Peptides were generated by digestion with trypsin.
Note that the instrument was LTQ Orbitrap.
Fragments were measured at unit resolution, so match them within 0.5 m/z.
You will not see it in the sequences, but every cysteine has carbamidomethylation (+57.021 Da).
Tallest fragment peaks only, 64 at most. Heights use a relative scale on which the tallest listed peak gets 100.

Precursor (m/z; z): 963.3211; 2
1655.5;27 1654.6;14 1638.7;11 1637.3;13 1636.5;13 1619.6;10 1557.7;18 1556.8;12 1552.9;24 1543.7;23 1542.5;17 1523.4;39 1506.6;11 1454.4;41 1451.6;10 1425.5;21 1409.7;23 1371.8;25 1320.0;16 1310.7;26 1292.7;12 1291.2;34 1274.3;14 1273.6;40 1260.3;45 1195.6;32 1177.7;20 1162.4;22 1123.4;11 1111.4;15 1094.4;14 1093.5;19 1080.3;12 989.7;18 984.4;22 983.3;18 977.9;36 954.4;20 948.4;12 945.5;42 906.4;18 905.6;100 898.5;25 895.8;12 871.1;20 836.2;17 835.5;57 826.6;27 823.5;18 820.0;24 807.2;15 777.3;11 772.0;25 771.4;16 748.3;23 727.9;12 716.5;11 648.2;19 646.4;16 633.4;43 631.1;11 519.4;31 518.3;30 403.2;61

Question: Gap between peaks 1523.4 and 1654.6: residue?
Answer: Difference 131.2, in line with methionine (M) (residue mass 131.0).

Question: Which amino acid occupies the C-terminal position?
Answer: Arginine (R)

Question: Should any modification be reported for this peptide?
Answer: Yes. On the peptide: phosphorylation on S8.

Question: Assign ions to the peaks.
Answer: 403.2: y3 +MPR | 518.3: y4 +D | 633.4: y5 +D | 748.3: y6 +D | 1093.5: y9 +DDD | 1260.3: y10 +S(ph) | 948.4: b9 | 1523.4: b14 | 1654.6: b15 +M | 1162.4: y10-H3PO4 | 1291.2: y11-H3PO4 | 646.4: y11-H3PO4^2+ | 1454.4: y12-H3PO4 | 727.9: y12-H3PO4^2+ | 771.4: y13-H3PO4^2+ | 835.5: y15-H3PO4^2+ | 648.2: b7-H2O | 1080.3: b11-H3PO4 | 1195.6: b12-H3PO4 | 1425.5: b14-H3PO4 | 1636.5: b15-H2O | 954.4: prec-H2O^2+ | 1094.4: y9 13C | 1637.3: b15-H2O 13C

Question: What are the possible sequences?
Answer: SAGASYES(ph)DDDDDDMPR, high

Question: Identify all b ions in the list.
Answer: b9, b14 and b15.

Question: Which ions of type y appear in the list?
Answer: y3, y4, y5, y6, y9 and y10.

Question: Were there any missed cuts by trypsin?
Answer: No.